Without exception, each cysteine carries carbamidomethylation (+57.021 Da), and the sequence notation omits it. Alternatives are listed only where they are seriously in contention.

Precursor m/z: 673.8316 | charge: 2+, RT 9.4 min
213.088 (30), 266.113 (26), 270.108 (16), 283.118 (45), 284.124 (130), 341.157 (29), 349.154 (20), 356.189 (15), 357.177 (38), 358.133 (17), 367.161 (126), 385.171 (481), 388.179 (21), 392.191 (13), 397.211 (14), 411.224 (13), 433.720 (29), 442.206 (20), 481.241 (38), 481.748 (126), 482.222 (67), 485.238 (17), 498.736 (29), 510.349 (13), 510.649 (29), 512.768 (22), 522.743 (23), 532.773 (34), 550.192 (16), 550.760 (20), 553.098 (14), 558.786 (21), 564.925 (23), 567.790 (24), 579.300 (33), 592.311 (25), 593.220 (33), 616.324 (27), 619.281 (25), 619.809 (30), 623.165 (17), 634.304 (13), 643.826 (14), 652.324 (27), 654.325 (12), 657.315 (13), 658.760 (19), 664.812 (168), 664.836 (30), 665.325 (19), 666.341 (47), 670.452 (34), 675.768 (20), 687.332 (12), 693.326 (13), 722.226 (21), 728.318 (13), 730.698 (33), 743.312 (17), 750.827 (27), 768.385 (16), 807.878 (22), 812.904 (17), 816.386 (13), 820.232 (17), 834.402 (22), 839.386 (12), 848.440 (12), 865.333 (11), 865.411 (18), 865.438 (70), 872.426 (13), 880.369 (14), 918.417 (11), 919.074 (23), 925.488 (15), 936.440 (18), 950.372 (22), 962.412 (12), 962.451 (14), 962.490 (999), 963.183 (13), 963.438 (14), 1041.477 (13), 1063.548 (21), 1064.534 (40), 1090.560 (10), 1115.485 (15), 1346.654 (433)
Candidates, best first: {"DPATPPTGQAYTK": "99%"}
Mods: none | Elemental formula: C59H91N15O21 | Calculated mass: 1345.6514 Da | Intensity explained: 66% | Cleavages seen: 8 of 12 | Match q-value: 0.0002 | Protein match: Outer membrane autotransporter barrel domain protein (Amuc_0687, B2UPY9) | Residues: 179-191 | Protein's organism: Akkermansia muciniphila | Observed mass: 1345.649 Da | Specificity: one end was not made by the enzyme | Order taken from the database: T7-Q9, Y11-K13
Peak labels: y9 (962.490); b4 (385.171); prec (1346.654); b3 (284.124); b4-H2O (367.161); y9^2+ (481.748); y8 (865.438); b5 (482.222); internal PPTGQ (481.241); a4 (357.177); b2 (213.088); prec-H2O^2+ (664.836); y12^2+ (616.324); b3-H2O (266.113); y5-H2O (592.311); y11^2+ (567.790); y10 (1063.548); y11-H2O^2+ (558.786); prec-NH3^2+ (665.325); b9 (865.411); b10 (936.440); y7 (768.385); internal TPPT (397.211); y3 (411.224); b10-H2O (918.417)

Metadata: The sample was sourced from Akkermansia muciniphila ATCC BAA-835. Sample details: strain: ATCC BAA-835; treatment: monoculture; medium: BHI base medium; material: cell pellet; time: 24 h. The digesting enzyme was trypsin. The instrument was timsTOF Pro.